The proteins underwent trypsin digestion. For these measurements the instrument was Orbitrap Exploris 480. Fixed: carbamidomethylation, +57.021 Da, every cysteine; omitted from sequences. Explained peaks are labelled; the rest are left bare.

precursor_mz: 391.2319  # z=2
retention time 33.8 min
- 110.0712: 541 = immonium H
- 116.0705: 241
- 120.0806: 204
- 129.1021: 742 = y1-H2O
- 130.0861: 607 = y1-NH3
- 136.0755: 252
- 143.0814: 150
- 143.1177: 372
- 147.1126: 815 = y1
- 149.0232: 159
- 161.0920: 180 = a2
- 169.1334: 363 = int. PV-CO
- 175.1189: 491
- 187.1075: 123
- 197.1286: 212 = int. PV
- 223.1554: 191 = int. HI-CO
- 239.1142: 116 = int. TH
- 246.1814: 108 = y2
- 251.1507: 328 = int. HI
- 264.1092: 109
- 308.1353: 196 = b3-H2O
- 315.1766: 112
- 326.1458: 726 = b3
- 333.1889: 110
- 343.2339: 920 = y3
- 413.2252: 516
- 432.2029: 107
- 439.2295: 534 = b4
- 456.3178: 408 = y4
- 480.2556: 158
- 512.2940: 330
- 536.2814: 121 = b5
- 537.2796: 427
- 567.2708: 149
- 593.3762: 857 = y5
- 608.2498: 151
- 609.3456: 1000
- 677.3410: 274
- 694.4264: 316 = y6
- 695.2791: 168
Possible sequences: {"STHIPVK": 0.99}
Chemical formula: C35H60N10O10; Precursor error: -0.2 ppm; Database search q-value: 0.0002